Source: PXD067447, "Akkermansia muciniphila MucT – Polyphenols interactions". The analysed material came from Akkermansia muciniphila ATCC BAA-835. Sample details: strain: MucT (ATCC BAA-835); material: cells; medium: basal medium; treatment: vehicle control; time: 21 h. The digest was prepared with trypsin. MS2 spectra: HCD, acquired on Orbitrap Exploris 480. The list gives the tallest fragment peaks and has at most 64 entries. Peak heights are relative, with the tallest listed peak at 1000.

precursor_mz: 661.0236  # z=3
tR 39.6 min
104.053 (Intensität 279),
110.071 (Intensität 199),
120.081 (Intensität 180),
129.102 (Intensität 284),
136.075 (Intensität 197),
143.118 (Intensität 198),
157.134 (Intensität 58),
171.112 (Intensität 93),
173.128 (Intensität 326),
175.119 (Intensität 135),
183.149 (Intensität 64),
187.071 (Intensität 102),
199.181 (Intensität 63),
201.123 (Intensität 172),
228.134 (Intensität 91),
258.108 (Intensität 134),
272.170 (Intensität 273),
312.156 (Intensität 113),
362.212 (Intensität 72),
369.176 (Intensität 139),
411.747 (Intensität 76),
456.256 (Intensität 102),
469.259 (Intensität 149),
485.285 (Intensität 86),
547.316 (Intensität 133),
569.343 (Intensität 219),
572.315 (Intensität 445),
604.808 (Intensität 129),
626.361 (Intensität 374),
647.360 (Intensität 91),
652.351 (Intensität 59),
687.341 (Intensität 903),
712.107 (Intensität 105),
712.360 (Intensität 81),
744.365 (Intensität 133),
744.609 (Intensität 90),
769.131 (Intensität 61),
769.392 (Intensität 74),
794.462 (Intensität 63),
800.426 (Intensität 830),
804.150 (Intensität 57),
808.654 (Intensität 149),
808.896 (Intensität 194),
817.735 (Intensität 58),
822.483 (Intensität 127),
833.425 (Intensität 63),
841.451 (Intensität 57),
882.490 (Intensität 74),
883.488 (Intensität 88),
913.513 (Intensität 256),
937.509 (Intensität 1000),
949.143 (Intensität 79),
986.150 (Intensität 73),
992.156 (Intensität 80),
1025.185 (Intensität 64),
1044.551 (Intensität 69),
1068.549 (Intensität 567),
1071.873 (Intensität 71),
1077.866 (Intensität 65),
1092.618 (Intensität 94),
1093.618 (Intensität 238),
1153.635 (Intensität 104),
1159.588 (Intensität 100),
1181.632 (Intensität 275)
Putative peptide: RGIEIGPVDMLIDSNVPR
Conf.: very strong
Mods: none | Monoisotopic mass: 1980.0462 Da | Mass error: +1.4 ppm | Bonds covered: 13 of 17 | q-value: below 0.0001 | From protein: Galactokinase (Amuc_0969, B2UQR6) | Position in protein: 110-127 | Species: Akkermansia muciniphila | Observed mass: 1980.049 Da | Order not fixed by the main ion series: R1-E4, N15-V16
Peaks accounted for: Imm-M (104.05), int GI-CO (143.12), int GI (171.11), y(1) (175.12), y(2) (272.17), int PVD (312.16), b(7) 2+ (362.21), int GPVD (369.18), b(8) 2+ (411.75), b(4) (456.26), b(9) 2+ (469.26), y(4) (485.29), b(5) (569.34), y(5) (572.32), b(6) (626.36), y(6) (687.34), y(7) (800.43), b(8) (822.48), y(8) (913.51), b(9) (937.51), y(9) (1044.55), b(10) (1068.55), a(11) (1153.64), y(10) (1159.59), b(11) (1181.63)